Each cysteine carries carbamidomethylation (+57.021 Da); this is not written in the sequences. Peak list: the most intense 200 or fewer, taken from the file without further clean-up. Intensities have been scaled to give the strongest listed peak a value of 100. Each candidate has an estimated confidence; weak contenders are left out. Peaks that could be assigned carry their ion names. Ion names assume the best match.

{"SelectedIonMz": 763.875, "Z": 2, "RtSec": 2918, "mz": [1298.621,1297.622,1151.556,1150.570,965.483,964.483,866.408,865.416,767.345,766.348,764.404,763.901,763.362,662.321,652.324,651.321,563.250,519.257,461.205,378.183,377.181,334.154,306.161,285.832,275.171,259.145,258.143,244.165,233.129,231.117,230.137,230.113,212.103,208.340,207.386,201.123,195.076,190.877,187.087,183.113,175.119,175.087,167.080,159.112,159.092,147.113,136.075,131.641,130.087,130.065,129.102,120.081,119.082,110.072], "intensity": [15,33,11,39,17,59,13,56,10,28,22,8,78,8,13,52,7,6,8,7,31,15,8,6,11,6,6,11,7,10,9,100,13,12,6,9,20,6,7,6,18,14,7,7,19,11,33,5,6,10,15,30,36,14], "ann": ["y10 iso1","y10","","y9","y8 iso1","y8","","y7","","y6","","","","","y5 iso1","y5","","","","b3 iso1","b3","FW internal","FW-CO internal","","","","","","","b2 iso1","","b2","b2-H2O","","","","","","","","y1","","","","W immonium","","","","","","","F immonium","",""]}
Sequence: TQFWVVDSQFNR
Estimated confidence: 99%
Modifications: none | Elemental formula: C70H99N19O20 | Intensity explained: 55% | Bond coverage: 7 of 11 | Measured neutral mass: 1525.735 Da | Order not shown by the fragments: T1-Q2, S8-N11

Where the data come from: The digest was prepared with trypsin. Instrument used: Q Exactive. Fragmentation used: HCD.